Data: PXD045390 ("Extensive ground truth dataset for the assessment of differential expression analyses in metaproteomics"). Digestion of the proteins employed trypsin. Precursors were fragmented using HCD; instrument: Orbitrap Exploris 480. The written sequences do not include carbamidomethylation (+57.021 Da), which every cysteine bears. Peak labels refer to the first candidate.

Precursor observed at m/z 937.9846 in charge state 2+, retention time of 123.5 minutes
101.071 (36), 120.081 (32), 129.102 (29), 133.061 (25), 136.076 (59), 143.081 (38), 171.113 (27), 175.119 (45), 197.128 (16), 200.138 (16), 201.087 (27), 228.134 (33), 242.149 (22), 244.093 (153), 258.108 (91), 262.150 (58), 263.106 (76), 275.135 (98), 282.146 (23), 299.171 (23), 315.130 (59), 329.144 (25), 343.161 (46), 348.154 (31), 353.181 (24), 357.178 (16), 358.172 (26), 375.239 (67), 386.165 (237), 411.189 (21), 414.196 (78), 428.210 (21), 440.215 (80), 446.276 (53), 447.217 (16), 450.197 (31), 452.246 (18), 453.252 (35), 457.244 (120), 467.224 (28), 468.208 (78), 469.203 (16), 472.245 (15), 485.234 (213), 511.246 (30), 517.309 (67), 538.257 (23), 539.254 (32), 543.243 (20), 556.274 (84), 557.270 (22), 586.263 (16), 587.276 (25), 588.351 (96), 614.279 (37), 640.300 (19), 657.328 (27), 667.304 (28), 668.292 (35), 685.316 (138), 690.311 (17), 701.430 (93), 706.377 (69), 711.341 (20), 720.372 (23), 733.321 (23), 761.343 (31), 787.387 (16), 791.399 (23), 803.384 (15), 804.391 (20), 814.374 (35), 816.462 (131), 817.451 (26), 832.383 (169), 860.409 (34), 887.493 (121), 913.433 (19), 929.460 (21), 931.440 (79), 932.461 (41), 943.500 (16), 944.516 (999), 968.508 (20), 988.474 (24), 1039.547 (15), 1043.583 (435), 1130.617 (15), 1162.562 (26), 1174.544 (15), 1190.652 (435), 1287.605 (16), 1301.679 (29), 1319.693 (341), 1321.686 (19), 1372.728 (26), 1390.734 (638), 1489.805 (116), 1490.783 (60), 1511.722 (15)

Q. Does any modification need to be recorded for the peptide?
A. No reportable modification.

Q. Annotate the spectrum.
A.
175.119: y1
262.150: y2
375.239: y3
446.276: y4
517.309: y5
588.351: y6
701.430: y7
816.462: y8
887.493: y9
944.516: y10
1043.583: y11
1190.652: y12
1319.693: y13
1390.734: y14
1489.805: y15
143.081: b2
258.108: b3
386.165: b4
485.234: b5
556.274: b6
685.316: b7
832.383: b8
931.440: b9
988.474: b10
1174.544: b12
1301.679: y13-H2O
1372.728: y14-H2O
467.224: b5-H2O
468.208: b5-NH3
538.257: b6-H2O
667.304: b7-H2O
668.292: b7-NH3
814.374: b8-H2O
913.433: b9-H2O
358.172: a4
804.391: a8
929.460: precursor-NH3^2+
171.113: int. VA
200.138: int. QV-CO
201.087: int. AE
228.134: int. QV
244.093: int. DQ
299.171: int. QVA
315.130: int. ADQ
343.161: int. DQV
348.154: int. AEF
357.178: int. GADI
414.196: int. ADQV
101.071: imm(Q)
120.081: imm(F)

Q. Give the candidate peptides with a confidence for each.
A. {"AADQVAEFVGADIAAALSR": 0.99}

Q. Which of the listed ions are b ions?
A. b2, b3, b4, b5, b6, b7, b8, b9, b10 and b12.